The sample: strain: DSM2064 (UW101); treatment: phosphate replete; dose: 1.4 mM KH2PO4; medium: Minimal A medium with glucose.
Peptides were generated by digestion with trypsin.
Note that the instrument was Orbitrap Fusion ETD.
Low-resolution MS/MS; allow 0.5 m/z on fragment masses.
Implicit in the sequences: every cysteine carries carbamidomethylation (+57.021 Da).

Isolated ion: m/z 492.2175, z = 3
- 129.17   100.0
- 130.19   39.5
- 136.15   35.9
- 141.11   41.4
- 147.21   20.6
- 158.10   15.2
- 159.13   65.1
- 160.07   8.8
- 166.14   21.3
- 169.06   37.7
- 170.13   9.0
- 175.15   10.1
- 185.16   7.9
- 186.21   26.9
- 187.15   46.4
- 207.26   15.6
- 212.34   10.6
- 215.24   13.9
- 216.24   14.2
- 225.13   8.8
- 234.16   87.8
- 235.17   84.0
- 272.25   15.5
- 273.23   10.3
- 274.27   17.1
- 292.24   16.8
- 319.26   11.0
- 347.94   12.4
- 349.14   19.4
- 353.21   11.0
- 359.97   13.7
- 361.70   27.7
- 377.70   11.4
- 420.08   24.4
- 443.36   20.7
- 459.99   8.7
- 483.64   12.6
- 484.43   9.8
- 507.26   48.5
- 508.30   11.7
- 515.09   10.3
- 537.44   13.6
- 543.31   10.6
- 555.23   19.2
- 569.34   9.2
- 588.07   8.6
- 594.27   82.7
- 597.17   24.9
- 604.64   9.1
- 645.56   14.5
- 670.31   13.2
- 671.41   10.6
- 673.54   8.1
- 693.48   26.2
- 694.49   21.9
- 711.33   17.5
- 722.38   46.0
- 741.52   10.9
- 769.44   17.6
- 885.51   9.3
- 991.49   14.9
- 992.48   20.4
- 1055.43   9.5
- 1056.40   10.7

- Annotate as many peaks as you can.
  y1-H2O+ = 129.17 | y1+ = 147.21 | a2+ = 158.10 | W immonium = 159.13 | b2-NH3+ = 169.06 | y3++ = 175.15 | b2+ = 186.21 | y2-H2O+ = 216.24 | y2+ = 234.16 | y3+ = 349.14 | y4+ or b4+ = 420.08 | y5+ or b5+ = 507.26 | y11++ = 597.17 | y12++ = 645.56 | y6+ or y13-H2O++ = 693.48 | b7+ = 711.33 | y10+ or b10+ = 1055.43

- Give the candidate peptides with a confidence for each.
  ANPHSM(ox)GAWSADSK
Reliability: near certain, 99%

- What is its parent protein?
  Isocitrate dehydrogenase [NADP] (SAMN02927916_1731, A0ABY0LKU1, Flavobacterium anhuiense), residues 157 to 170; number of other genes with the same peptide: 2.

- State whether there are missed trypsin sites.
  Count: 0.

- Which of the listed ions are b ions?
  b2 and b7.

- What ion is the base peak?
  m/z 129.17 corresponds to y1-H2O+, i.e. the last residue (K), charge 1+ after loss of water.